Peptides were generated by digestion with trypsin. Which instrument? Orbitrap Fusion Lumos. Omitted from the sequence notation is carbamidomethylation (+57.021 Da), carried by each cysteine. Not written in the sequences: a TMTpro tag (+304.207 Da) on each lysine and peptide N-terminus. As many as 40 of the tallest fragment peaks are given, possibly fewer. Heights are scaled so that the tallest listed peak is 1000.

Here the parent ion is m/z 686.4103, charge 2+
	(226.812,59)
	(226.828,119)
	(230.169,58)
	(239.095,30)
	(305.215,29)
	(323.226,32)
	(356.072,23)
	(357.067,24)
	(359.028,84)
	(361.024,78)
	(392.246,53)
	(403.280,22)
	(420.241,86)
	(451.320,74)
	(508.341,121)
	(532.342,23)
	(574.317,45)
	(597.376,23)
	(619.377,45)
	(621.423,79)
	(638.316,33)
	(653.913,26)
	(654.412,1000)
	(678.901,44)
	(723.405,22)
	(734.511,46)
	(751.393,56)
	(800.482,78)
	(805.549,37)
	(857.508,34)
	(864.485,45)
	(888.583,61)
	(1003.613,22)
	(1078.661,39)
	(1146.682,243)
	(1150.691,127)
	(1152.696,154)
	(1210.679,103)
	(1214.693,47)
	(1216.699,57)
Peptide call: DM(ox)ALLGK - 99%
Elemental formula: C48[13C]14H108N10[15N]4O17S
Calculated monoisotopic mass: 1370.8089 Da
Precursor mass error: -2.1 ppm
Backbone bonds with an ion: 6 of 6
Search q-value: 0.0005
Peak labels:
  654.412 precursor-CH4SO^2
  508.341 y2
  420.241 b1
  621.423 y3
  800.482 b5-CH4SO
  451.320 y1
  888.583 y6-CH4SO
  751.393 b4
  392.246 a1
  734.511 y4
  864.485 b5
  574.317 b3-CH4SO
  805.549 y5
  857.508 b6-CH4SO
  638.316 b3
  305.215 whole tag
  723.405 a4
  403.280 y5^2